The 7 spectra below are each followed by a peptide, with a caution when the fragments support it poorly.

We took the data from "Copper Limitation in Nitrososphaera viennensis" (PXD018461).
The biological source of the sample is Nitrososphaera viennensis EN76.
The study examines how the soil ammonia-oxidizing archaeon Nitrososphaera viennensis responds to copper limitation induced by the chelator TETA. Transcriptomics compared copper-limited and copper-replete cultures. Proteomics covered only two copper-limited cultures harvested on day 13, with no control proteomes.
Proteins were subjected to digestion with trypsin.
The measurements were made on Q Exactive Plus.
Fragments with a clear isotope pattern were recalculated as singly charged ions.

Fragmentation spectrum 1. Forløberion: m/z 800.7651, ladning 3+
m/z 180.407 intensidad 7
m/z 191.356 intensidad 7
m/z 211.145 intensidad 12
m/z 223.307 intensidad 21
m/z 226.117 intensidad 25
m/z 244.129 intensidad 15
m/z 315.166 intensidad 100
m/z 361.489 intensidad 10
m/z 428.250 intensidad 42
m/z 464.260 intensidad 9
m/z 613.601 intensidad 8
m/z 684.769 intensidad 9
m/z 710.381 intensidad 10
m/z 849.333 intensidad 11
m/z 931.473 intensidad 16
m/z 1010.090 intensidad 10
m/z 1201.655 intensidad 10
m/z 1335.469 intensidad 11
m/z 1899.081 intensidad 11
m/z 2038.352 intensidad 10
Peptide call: [+43.0058]-SIALIGASPEAGKVGNSVLESMVK (tentative, 40%)
Peak labels:
| m/z | ion |
|---|---|
| 226.117 | b2-H2O |
| 244.129 | b2 |
| 315.166 | b3 |
| 428.250 | b4 |
| 464.260 | y4 |

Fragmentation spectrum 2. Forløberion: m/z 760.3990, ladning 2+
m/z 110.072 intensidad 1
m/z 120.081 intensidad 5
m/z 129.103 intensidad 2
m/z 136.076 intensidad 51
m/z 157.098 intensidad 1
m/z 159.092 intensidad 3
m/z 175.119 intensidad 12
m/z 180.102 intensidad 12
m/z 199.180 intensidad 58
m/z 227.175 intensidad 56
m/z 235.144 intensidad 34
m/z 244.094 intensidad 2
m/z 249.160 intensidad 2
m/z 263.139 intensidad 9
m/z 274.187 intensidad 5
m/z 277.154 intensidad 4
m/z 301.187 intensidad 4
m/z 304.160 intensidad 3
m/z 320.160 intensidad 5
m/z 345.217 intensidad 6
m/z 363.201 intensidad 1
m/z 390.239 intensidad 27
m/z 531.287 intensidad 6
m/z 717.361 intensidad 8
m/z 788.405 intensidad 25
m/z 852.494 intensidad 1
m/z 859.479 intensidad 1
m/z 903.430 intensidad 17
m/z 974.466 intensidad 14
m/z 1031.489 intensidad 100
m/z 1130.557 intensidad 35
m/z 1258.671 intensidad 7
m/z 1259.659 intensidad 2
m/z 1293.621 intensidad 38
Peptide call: LIYVGADAWNIER (confident, 99%)
Peak labels:
| m/z | ion |
|---|---|
| 129.103 | internal VG-CO |
| 136.076 | Imm-Y |
| 157.098 | internal VG |
| 159.092 | Imm-W |
| 175.119 | y1 |
| 199.180 | a2 |
| 227.175 | b2 |
| 235.144 | internal YV-CO |
| 244.094 | internal GAD |
| 249.160 | internal IY-CO |
| 263.139 | internal YV |
| 277.154 | internal IY |
| 304.160 | y2 |
| 320.160 | internal YVG |
| 390.239 | b3 |
| 531.287 | y4 |
| 717.361 | y5 |
| 788.405 | y6 |
| 903.430 | y7 |
| 974.466 | y8 |
| 1031.489 | y9 |
| 1130.557 | y10 |
| 1293.621 | y11 |

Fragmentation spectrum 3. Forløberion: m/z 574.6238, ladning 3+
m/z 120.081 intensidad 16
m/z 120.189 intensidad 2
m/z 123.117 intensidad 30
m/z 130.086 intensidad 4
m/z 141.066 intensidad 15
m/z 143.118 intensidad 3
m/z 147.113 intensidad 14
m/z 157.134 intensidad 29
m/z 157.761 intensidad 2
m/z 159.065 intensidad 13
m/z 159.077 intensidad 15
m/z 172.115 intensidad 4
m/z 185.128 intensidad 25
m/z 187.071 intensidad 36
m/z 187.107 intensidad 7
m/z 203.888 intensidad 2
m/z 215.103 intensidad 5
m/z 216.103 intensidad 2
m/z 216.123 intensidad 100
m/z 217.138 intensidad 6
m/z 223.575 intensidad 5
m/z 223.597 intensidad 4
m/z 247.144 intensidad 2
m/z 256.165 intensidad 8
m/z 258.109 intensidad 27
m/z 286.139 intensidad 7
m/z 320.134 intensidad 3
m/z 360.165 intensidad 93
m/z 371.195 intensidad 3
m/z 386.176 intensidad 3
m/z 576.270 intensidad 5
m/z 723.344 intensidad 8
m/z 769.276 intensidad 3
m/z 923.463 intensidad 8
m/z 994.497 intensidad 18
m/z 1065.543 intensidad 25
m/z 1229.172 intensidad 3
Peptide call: ADVDAALAASIFHYEK isolated at M+1 (confident, 99%)
Peak labels:
| m/z | ion |
|---|---|
| 120.081 | Imm-F |
| 130.086 | y1-NH3 |
| 147.113 | y1 |
| 159.077 | a2 |
| 187.071 | b2 |
| 256.165 | internal AAL |
| 258.109 | internal DAA |
| 286.139 | b3 |
| 371.195 | internal DAAL |
| 723.344 | y5 |
| 923.463 | y7 |
| 994.497 | y8 |
| 1065.543 | y9 |

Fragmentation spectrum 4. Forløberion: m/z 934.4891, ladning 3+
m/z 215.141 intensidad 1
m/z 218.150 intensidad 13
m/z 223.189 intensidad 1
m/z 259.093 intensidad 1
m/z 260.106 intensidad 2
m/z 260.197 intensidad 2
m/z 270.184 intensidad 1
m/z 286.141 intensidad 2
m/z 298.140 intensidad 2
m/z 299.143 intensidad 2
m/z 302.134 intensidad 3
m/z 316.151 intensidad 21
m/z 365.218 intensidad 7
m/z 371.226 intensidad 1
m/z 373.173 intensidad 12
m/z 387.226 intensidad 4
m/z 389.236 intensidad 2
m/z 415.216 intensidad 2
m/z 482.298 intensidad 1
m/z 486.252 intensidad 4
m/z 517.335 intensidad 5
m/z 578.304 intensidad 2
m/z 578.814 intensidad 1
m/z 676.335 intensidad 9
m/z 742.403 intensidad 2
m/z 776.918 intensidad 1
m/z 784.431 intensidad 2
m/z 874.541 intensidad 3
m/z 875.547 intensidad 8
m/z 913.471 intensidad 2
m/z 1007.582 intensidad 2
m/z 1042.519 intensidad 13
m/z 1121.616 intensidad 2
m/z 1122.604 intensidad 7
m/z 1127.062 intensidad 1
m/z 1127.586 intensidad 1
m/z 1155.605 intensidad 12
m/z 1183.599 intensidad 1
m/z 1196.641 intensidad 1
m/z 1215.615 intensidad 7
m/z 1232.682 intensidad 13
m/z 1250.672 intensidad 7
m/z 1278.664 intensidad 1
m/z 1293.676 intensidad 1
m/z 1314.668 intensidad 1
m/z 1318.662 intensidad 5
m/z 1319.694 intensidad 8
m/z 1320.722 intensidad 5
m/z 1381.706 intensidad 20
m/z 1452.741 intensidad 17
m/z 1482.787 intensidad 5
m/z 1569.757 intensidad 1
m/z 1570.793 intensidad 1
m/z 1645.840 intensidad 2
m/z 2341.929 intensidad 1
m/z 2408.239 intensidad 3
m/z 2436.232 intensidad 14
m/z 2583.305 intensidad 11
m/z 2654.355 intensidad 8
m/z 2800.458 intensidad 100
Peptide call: SLRDAAAVEELYYSPSLRETIAFAK isolated at M+1 (fairly confident, 90%)
Peak labels:
| m/z | ion |
|---|---|
| 218.150 | y2 |
| 365.218 | y3 |
| 415.216 | internal ETIA |
| 578.304 | b11^2+ |
| 784.431 | b8 |
| 913.471 | b9 |
| 1042.519 | b10 |
| 1155.605 | b11 |
| 1232.682 | y11 |
| 1318.662 | b12 |
| 1482.787 | y13 |
| 1645.840 | y14 |
| 2408.239 | a22 |
| 2436.232 | b22 |
| 2583.305 | b23 |
| 2654.355 | b24 |
| 2800.458 | p |

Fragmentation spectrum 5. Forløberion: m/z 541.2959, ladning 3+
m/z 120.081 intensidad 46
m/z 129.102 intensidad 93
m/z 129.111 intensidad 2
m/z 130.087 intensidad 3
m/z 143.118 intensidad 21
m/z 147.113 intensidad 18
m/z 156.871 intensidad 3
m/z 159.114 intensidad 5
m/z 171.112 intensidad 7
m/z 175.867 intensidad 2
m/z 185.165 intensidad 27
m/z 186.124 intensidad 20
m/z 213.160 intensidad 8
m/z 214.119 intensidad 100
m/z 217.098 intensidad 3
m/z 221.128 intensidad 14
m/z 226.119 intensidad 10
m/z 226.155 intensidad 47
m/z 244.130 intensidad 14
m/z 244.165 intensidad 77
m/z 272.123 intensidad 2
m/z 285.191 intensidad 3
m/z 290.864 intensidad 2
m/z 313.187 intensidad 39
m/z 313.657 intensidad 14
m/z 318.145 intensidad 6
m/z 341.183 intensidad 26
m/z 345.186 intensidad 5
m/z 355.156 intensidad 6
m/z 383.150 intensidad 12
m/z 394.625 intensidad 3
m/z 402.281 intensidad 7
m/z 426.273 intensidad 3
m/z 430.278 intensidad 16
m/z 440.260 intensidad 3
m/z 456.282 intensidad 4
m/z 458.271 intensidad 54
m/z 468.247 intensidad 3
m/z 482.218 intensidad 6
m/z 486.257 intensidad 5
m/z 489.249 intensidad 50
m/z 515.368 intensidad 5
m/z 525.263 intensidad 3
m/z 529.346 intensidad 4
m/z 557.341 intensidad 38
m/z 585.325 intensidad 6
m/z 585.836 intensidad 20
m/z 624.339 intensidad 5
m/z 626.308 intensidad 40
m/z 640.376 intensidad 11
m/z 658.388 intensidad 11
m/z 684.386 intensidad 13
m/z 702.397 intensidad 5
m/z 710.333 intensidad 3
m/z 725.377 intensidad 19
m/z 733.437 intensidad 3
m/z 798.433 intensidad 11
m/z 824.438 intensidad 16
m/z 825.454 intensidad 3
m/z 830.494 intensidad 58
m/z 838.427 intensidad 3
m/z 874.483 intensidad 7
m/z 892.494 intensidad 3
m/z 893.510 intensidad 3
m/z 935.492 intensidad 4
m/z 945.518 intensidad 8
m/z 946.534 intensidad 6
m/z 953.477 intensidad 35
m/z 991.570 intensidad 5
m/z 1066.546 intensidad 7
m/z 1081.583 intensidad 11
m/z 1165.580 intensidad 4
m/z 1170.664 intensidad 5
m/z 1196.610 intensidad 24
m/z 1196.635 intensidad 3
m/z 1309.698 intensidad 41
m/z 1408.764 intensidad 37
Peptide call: [+43.0058]-GIVLDKEVVHGGMPK (fairly confident, 85%)
Peak labels:
| m/z | ion |
|---|---|
| 129.102 | y1-H2O |
| 130.087 | y1-NH3 |
| 147.113 | y1 |
| 185.165 | internal IV-CO |
| 186.124 | a2 |
| 213.160 | internal IV |
| 214.119 | b2 |
| 226.155 | y2-H2O |
| 244.130 | internal DK |
| 244.165 | y2 |
| 285.191 | a3 |
| 313.187 | b3 |
| 313.657 | y6^2+ |
| 383.150 | internal HGGM |
| 426.273 | b4 |
| 456.282 | internal VLDK |
| 468.247 | y9-H2O^2+ |
| 486.257 | internal LDKE |
| 489.249 | y5 |
| 624.339 | b12^2+ |
| 626.308 | y6 |
| 725.377 | y7 |
| 798.433 | b7 |
| 824.438 | y8 |
| 953.477 | y9 |
| 1081.583 | y10 |
| 1196.610 | y11 |
| 1309.698 | y12 |
| 1408.764 | y13 |

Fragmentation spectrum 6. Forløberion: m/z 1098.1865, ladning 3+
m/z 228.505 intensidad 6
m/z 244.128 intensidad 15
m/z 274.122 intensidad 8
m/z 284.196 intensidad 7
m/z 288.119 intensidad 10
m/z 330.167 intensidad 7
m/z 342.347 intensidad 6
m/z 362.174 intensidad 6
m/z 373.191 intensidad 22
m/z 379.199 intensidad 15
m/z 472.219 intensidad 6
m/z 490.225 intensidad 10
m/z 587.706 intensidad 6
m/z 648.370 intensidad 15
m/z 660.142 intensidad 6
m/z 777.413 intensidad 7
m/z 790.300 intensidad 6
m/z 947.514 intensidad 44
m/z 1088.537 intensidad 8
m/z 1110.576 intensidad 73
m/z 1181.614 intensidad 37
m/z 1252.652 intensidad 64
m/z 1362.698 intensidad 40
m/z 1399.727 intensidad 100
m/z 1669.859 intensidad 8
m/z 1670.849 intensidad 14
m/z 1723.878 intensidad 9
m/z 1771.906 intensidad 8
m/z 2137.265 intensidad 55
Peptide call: VGSYTLDYSMFEQTGN[+0.9840]VFAAYGLENTGTKK (leaning, 65%) or VGSYTLDYSMFEQTGNVFAAYGLENTGTKK isolated at M+1 (doubtful, 10%) or VGSYTLDYSMFEQ[+0.9840]TGNVFAAYGLENTGTKK (doubtful, 10%)
Peak labels for the first candidate:
| m/z | ion |
|---|---|
| 244.128 | b3 |
| 330.167 | internal TLD |
| 362.174 | internal N[+0.9840]VF |
| 490.225 | b5-H2O |
| 648.370 | y6 |
| 777.413 | y7 |
| 947.514 | y9 |
| 1088.537 | y20^2+ |
| 1110.576 | y10 |
| 1181.614 | y11 |
| 1252.652 | y12 |
| 1399.727 | y13 |
| 1670.849 | y16 |
| 1771.906 | y17 |

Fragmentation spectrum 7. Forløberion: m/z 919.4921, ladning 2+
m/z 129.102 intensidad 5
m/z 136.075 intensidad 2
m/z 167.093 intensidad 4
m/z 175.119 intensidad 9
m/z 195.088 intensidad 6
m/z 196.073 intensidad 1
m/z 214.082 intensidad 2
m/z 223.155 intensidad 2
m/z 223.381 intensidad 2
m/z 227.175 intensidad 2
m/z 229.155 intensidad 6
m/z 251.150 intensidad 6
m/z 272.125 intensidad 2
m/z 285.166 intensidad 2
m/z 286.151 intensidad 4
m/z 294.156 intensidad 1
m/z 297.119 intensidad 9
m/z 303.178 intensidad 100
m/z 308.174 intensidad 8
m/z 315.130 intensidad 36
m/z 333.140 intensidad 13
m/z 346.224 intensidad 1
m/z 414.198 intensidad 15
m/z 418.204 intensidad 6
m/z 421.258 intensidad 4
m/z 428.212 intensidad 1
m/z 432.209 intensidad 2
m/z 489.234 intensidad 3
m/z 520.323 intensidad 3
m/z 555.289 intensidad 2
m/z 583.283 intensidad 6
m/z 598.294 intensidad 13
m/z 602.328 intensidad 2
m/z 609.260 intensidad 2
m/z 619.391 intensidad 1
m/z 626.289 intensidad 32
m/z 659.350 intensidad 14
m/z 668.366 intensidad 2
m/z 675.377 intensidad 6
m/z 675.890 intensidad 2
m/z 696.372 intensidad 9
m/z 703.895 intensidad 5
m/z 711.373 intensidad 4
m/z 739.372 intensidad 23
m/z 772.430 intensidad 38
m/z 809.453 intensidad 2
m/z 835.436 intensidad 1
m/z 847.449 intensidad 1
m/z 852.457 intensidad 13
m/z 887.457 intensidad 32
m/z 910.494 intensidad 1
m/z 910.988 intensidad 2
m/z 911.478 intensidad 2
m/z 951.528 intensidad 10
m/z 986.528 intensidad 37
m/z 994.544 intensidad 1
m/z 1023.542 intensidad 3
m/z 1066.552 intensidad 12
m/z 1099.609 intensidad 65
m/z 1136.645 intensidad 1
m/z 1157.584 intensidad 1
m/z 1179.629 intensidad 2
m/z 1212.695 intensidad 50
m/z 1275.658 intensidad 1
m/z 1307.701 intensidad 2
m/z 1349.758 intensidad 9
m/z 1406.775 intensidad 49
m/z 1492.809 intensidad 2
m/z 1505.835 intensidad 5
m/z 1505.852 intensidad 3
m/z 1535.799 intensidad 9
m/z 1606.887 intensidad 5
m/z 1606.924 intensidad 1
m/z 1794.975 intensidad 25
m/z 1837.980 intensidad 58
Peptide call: [+43.0058]-STTVGHLLVDLGAIDQR (leaning, 70%)
Peak labels:
| m/z | ion |
|---|---|
| 167.093 | internal GH-CO |
| 175.119 | y1 |
| 195.088 | internal GH |
| 214.082 | b2-H2O |
| 223.155 | internal HL-CO |
| 227.175 | internal LL |
| 251.150 | internal HL |
| 285.166 | y2-H2O |
| 286.151 | y2-NH3 |
| 294.156 | internal VGH |
| 303.178 | y2 |
| 308.174 | internal GHL |
| 315.130 | b3-H2O |
| 333.140 | b3 |
| 414.198 | b4-H2O |
| 418.204 | y3 |
| 421.258 | internal GHLL |
| 428.212 | internal AIDQ |
| 432.209 | b4 |
| 489.234 | b5 |
| 598.294 | a6 |
| 602.328 | y5 |
| 626.289 | b6 |
| 659.350 | y6 |
| 675.377 | y12^2+ |
| 703.895 | y13^2+ |
| 711.373 | a7 |
| 739.372 | b7 |
| 772.430 | y7 |
| 852.457 | b8 |
| 887.457 | y8 |
| 910.494 | p-H2O^2+ |
| 910.988 | p-NH3^2+ |
| 951.528 | b9 |
| 986.528 | y9 |
| 1066.552 | b10 |
| 1099.609 | y10 |
| 1179.629 | b11 |
| 1212.695 | y11 |
| 1307.701 | b13 |
| 1349.758 | y12 |
| 1406.775 | y13 |
| 1505.852 | y14 |
| 1535.799 | b15 |
| 1606.887 | y15 |
| 1837.980 | p |